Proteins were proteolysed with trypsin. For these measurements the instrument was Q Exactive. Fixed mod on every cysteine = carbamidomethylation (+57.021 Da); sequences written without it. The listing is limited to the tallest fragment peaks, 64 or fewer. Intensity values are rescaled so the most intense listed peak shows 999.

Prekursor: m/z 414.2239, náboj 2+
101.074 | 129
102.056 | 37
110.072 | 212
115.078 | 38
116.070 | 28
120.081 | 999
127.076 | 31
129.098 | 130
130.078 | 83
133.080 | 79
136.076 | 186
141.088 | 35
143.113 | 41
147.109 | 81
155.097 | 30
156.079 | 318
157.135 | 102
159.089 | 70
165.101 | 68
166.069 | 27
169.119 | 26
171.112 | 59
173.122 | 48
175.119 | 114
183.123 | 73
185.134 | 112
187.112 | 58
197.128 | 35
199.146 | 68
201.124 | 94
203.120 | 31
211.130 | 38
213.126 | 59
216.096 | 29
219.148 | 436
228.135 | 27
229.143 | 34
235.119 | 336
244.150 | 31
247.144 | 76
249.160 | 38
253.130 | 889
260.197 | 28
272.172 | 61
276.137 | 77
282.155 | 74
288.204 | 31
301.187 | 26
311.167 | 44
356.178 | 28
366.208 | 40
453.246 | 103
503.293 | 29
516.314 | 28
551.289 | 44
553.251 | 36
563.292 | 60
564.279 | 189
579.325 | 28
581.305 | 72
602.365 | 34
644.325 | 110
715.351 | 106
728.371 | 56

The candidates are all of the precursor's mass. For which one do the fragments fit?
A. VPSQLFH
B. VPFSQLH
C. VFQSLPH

The answer is C, VFQSLPH. Series b and y, matched ions: 3 for A, 3 for B and 6 for C.

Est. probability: 99%
Matched peaks: 110.072 -> imm(H); 120.081 -> imm(F); 156.079 -> y1; 201.124 -> internal SL; 216.096 -> internal QS; 219.148 -> a2; 235.119 -> y2-H2O; 247.144 -> b2; 253.130 -> y2; 276.137 -> internal FQ; 282.155 -> y5-H2O^2; 356.178 -> y6-NH3^2; 453.246 -> y4; 563.292 -> y5-H2O; 564.279 -> y5-NH3; 581.305 -> y5; 728.371 -> y6